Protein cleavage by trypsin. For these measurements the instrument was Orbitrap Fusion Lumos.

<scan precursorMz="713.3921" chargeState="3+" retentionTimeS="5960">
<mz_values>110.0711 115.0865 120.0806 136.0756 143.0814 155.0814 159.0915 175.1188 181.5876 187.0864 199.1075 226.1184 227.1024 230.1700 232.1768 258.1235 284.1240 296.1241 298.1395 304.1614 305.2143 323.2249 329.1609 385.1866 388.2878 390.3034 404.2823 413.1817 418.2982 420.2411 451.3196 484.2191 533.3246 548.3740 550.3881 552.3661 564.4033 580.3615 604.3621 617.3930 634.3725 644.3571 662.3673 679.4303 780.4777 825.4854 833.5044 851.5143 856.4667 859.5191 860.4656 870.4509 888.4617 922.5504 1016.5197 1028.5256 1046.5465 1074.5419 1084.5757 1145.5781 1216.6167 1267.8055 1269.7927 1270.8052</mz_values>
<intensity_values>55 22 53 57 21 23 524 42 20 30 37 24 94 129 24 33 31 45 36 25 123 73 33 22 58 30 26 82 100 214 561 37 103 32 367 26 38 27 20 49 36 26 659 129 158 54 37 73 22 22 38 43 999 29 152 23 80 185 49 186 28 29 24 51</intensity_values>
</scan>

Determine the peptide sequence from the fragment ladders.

Charge 3+ and m/z 713.3921 put the neutral mass of the precursor at 2137.154 Da.

Reading from the C-terminal end, the y series starts at water plus a proton (19.018):
y1 451.3196: +432.3018 = K(+304.21)
y2 550.3881: +99.0685 = V
y3 679.4303: +129.0422 = E
y4 780.4777: +101.0474 = T
y5 851.5143: +71.0366 = A
y6 922.5504: +71.0361 = A
Subtracting the last y ion from MH+: 1215.61 = a stretch of undetermined residues

b fragments, read from the N-terminus, starting with one proton (1.007):
b1 420.2411: +419.2338 = maybe D, after taking off the terminal +304.21
b2 533.3246: +113.0835 = L/I
b3 662.3673: +129.0427 = E
b5 888.4617: +226.0944 = possibly E + P (order not shown)
b6 1074.5419: +186.0802 = W
b7 1145.5781: +71.0362 = A
b8 1216.6167: +71.0386 = A

These singly charged ions give only part of the sequence: [419.2338 Da]LE[226.0944 Da]WAAAATEVK(tmtpro). L is written for L/I.

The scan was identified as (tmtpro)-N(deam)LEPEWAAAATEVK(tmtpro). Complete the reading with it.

419.2338 Da is (tmtpro)-N(deam), whose residues add up to 419.234.
226.0944 Da is PE, whose residues add up to 226.095.
Calculated mass 2137.155 Da; observed 2137.154 Da.

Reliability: very strong
Labelled peaks: 115.0865 (int. AA-CO), 143.0814 (int. AA), 159.0915 (immonium W), 199.1075 (int. EP-CO), 227.1024 (int. EP), 258.1235 (int. WA), 305.2143 (intact tag), 329.1609 (int. WAA), 413.1817 (int. PEW), 420.2411 (b1), 451.3196 (y1), 484.2191 (int. PEWA), 533.3246 (b2), 550.3881 (y2), 634.3725 (a3), 644.3571 (b3-H2O), 662.3673 (b3), 679.4303 (y3), 780.4777 (y4), 833.5044 (y5-H2O), 851.5143 (y5), 860.4656 (a5), 870.4509 (b5-H2O), 888.4617 (b5), 922.5504 (y6), 1046.5465 (a6), 1074.5419 (b6), 1145.5781 (b7), 1216.6167 (b8)